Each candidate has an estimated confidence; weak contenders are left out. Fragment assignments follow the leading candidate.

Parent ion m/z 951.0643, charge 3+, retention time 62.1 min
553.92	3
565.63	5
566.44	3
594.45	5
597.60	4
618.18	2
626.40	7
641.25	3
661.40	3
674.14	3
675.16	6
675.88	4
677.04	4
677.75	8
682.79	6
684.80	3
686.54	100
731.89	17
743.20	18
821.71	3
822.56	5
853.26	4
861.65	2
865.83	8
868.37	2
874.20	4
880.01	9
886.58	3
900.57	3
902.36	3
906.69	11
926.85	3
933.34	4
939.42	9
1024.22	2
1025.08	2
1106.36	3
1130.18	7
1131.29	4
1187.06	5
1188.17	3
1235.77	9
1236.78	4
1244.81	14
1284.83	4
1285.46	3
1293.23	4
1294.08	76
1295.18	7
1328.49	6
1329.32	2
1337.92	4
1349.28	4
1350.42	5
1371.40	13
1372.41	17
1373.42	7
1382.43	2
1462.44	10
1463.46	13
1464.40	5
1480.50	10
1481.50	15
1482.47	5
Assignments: y13 at 1371.40; y13 2+ at 686.54; y14 2+ at 743.20; y16 2+ at 821.71; b11 at 1480.50; b10-NH3 at 1350.42; b11-H3PO4 at 1382.43; b11-H2O at 1462.44; b11-NH3 at 1463.46; b22-H3PO4 2+ at 1244.81; b11-NH3 isotope at 1464.40
Proposed peptides:
#1 [TMT6plex]-TLSQS[Phospho]S[Phospho]ESGTLPSGPPGHTM[Oxidation]EVSC[Carbamidomethyl] (confidence 10%)
#2 [TMT6plex]-TLS[Phospho]QS[Phospho]SESGTLPSGPPGHTM[Oxidation]EVSC[Carbamidomethyl] (confidence 10%)
#3 [TMT6plex]-TLS[Phospho]QSS[Phospho]ESGTLPSGPPGHTM[Oxidation]EVSC[Carbamidomethyl] (confidence 10%)
#4 [TMT6plex]-TLSQS[Phospho]SES[Phospho]GTLPSGPPGHTM[Oxidation]EVSC[Carbamidomethyl] (confidence 10%)
Observed mass: 2850.171 Da

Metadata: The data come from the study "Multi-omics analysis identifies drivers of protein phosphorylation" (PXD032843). organism=Mus musculus. Sample details: strain: Collaborative Cross strains (mixed in multiplex); material: liver; treatment: fasted 6 hours; extract: Fe-NTA phosphopeptide enrichment; multiplexed samples: male and female mice of 58 Collaborative Cross strains plus pooled reference. Digested with trypsin. The method of fragmentation was CID. Low-resolution MS/MS; allow 0.5 m/z on fragment masses.